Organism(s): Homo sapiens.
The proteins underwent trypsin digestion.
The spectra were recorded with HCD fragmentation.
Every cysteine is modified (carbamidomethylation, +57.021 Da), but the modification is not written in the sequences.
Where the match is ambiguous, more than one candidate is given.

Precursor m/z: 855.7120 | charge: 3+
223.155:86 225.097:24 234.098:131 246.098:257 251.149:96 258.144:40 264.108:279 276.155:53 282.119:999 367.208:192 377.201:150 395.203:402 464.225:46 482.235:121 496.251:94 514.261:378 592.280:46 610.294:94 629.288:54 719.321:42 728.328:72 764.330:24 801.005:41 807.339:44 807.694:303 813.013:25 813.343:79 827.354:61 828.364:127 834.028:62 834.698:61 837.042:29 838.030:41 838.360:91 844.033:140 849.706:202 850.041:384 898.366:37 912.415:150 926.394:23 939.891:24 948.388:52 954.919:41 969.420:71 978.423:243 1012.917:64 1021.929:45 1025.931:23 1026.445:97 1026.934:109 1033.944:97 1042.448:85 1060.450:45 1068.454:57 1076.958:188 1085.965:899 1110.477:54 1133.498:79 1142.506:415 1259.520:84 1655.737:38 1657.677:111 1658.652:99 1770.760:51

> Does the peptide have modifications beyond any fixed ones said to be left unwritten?
Nope.

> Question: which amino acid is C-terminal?
K, that is, lysine.

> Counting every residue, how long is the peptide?
Residue count: 22.

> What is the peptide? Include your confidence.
{"GSHISQGNEAEEREEPWDHTEK": 0.99}

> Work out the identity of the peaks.
223.155: internal-HI-28 | 225.097: internal-SH | 251.149: internal-HI | 258.144: y2-18 | 264.108: b3-18 | 276.155: y2 | 282.119: b3 | 367.208: a4 | 377.201: y3 | 395.203: b4 | 464.225: b5-18 | 482.235: b5 | 496.251: y4-18 | 514.261: y4 | 592.280: b6-18 | 610.294: b6 | 629.288: y5 | 719.321: y11-18(2+) | 728.328: y11(2+) | 764.330: b8-17 | 807.694: y20(3+) | 827.354: b15(2+) | 828.364: y13(2+) | 849.706: prec-18(3+) | 850.041: prec-17(3+) | 912.415: y7 | 969.420: y16-18(2+) | 978.423: y16(2+) | 1026.445: b18(2+) | 1033.944: y17-17(2+) | 1042.448: y17(2+) | 1076.958: y18-18(2+) | 1085.965: y18(2+) | 1110.477: b11 | 1133.498: y19-18(2+) | 1142.506: y19(2+) | 1655.737: y13